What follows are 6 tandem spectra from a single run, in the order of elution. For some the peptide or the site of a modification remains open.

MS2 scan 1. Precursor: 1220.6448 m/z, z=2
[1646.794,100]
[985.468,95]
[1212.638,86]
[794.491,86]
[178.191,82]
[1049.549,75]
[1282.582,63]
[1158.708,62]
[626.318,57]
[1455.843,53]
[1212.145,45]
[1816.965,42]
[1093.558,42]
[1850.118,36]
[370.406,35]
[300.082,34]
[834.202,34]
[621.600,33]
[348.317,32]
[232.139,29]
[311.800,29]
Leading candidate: KQSPPKKPAPVPAEPFDNTTYK (prob. 0.60)
Interpreted peaks: 626.318 is y5 | 794.491 is b7 | 985.468 is y8 | 1158.708 is b11 | 1212.145 is prec-NH3++ | 1212.638 is prec-NH3++ 13C | 1455.843 is b14 | 1646.794 is y15

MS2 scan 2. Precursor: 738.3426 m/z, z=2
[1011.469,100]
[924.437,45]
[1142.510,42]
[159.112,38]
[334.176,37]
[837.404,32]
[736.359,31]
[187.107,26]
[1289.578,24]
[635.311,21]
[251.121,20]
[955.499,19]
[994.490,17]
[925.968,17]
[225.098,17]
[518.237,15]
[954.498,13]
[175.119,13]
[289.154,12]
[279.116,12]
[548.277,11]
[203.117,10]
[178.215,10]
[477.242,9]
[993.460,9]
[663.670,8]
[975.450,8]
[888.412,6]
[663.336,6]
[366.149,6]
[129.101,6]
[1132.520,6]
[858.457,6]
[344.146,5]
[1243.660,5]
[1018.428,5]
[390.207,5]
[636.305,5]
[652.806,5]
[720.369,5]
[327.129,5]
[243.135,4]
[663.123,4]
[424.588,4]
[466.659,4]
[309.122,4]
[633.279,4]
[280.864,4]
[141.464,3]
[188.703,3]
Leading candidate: SVFMSSTTSASGTGR (prob. 0.99)
Modifications: none
Calculated monoisotopic mass: 1474.6722 Da
Residues whose order the peaks leave open: S1-V2, G12-G14
Interpreted peaks: 159.112 is a2 | 175.119 is y1 | 187.107 is b2 | 251.121 is int(FM-CO) | 279.116 is int(FM) | 334.176 is b3 | 366.149 is int(FMS) | 390.207 is y4 | 477.242 is y5 | 548.277 is y6 | 635.311 is y7 | 736.359 is y8 | 837.404 is y9 | 924.437 is y10 | 993.460 is y11-H2O | 1011.469 is y11 | 1142.510 is y12 | 1289.578 is y13

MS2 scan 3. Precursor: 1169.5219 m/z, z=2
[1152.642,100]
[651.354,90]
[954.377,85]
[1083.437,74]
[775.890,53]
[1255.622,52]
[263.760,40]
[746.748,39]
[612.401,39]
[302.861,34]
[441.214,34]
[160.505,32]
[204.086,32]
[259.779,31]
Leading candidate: RNGHNEMDEPMFTQPLMYK (prob. 0.60)
Interpreted peaks: 441.214 is y3 | 651.354 is y5 | 954.377 is b8 | 1083.437 is b9 | 1255.622 is y10

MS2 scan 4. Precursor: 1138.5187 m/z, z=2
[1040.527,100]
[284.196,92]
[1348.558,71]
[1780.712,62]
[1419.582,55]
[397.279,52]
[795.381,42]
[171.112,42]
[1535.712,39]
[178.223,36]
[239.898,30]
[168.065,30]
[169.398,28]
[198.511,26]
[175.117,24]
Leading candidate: VAILVDDMADTC[+57.0215]GTIC[+57.0215]HAADK (prob. 0.90)
Modifications: carbamidomethylation on C12 and carbamidomethylation on C16
Calculated monoisotopic mass: 2275.0283 Da
Residues whose order the peaks leave open: V1-A2, V5-M8, D10-K21
Interpreted peaks: 171.112 is b2 | 284.196 is b3 | 397.279 is b4 | 1348.558 is y12 | 1419.582 is y13

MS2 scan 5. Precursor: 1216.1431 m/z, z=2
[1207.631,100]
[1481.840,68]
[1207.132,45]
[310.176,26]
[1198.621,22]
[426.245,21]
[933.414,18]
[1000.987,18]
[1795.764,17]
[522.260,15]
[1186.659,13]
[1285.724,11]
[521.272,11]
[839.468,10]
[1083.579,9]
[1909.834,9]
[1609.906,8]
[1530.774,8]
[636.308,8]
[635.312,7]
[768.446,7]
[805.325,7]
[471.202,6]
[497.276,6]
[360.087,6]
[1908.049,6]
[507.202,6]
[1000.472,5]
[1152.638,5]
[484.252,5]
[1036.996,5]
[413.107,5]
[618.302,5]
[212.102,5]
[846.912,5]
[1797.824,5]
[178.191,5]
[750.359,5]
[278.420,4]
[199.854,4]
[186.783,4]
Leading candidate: QHNSGPNSKPVVSFIAGLTAPPGR (prob. 0.90)
Modifications: none
Calculated monoisotopic mass: 2430.2768 Da
Residues whose order the peaks leave open: Q1-H2, N3-G5, P6-K9, P10-V11, S13-I15, G17-T19, P21-R24
Interpreted peaks: 212.102 is int(PN) | 426.245 is y4 | 497.276 is y5 | 507.202 is b5-NH3 | 768.446 is y8 | 805.325 is b8-NH3 | 839.468 is y9 | 933.414 is b9-NH3 | 1083.579 is y22++ | 1186.659 is y12 | 1207.132 is prec-H2O++ | 1207.631 is prec-NH3++ | 1285.724 is y13 | 1481.840 is y15 | 1908.049 is y19

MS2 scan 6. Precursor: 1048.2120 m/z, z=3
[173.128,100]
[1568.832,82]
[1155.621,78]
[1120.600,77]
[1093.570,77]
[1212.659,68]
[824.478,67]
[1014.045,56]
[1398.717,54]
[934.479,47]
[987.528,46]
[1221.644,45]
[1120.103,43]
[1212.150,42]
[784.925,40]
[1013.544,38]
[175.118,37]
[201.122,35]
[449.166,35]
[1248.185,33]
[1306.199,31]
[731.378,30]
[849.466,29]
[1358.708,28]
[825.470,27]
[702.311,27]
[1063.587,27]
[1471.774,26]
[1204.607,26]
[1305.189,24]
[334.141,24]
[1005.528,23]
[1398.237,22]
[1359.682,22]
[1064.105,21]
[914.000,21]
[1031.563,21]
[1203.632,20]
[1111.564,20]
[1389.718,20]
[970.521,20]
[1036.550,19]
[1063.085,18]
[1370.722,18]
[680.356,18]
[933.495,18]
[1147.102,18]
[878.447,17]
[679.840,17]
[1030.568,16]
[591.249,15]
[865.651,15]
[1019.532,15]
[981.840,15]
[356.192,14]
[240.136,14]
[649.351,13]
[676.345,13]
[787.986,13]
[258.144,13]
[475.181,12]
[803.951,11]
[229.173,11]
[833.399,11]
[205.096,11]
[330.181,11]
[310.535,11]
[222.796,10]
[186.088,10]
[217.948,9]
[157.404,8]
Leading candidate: SIFGEDALANVSIEKPIHQGPDAAVTGHIR (prob. 0.99)
Modifications: none
Calculated monoisotopic mass: 3141.6207 Da
Residues whose order the peaks leave open: S1-I2, G4-E5, D6-A7, I13-K15, P21-D22, A23-G27, H28-I29
Interpreted peaks: 173.128 is a2 | 175.118 is y1 | 186.088 is int(AN) | 201.122 is b2 | 205.096 is int(FG) | 240.136 is int(EK-H2O) | 258.144 is int(EK) | 330.181 is b3-H2O | 334.141 is int(FGE) | 449.166 is int(FGED) | 679.840 is y13++ | 702.311 is b7-H2O | 784.925 is y15++ | 824.478 is y8 | 833.399 is b8 | 1013.544 is y19++ | 1014.045 is y19++ 13C | 1019.532 is y10-NH3 | 1036.550 is y10 | 1063.085 is y20++ | 1063.587 is y20++ 13C | 1093.570 is y11 | 1120.103 is y21++ | 1120.600 is y21++ 13C | 1147.102 is y22-NH3++ | 1155.621 is y22++ | 1203.632 is y12-H2O | 1204.607 is b12 | 1212.150 is y23++ | 1212.659 is y23++ 13C | 1221.644 is y12 | 1305.189 is y25++ | 1358.708 is y13 | 1359.682 is b27++ | 1389.718 is y27-NH3++ | 1398.237 is y27++ | 1471.774 is y14 | 1568.832 is y15

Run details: Species: Homo sapiens. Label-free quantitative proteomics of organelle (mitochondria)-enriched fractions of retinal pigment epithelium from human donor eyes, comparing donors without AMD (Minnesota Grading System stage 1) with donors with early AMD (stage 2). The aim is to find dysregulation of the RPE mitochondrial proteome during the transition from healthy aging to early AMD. Sample details: material: retinal pigment epithelium, organelle-enriched fraction; clinical group: no AMD (Minnesota Grading System stage 1). The enzyme used for digestion was trypsin. Data were collected on Orbitrap Fusion Lumos.